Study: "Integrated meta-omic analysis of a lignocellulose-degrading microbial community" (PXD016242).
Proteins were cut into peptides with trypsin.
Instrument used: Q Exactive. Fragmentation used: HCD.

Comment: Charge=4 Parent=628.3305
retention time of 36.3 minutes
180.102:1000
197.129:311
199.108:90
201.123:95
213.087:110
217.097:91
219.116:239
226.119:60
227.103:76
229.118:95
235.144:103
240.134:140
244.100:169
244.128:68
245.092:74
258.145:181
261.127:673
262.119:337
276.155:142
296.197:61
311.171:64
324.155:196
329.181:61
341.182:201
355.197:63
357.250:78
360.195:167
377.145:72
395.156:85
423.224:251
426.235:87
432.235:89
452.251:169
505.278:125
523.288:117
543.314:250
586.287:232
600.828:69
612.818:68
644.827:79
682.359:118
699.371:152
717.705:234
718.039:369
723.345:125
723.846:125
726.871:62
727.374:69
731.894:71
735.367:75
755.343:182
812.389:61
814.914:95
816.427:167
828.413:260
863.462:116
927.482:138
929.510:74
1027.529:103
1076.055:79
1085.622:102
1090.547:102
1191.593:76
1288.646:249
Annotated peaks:
y2 +EK	276.155
y3 +F	423.224
y4 +Y	586.287
y5 +I	699.371
y6 +E	828.413
y7 +V	927.482
y8 +Y	1090.547
y9 +T	1191.593
y10 +P	1288.646
y10²⁺	644.827
y13²⁺ +PDK	814.914
y17²⁺	1027.529
y18²⁺ +P	1076.055
y18³⁺	717.705
b2 +LM[+15.9949]	261.127
b3 +V	360.195
y2-H2O	258.145
y5-H2O²⁺	341.182
b2-CH4SO	197.129
b3-CH4SO	296.197
int(EKA-H2O)	311.171
int(PPE)	324.155
int(EKA)	329.181
int(PEK)	355.197
int(PEKA)	426.235
int(PPEK)	452.251
int(PPEKA)	523.288
y18³⁺ M+1	718.039
Peptide call: LM[+15.9949]VPPEKAPDKPTYVEIYFEK (confidence 99%)
Cleavages seen: 13 of 20
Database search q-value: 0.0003
Protein: Argininosuccinate synthase (argG, A3DBU1)
Organism: Acetivibrio thermocellus
Stretches of unproven order: L1-M2, P5-A8, P9-K11, E20-K21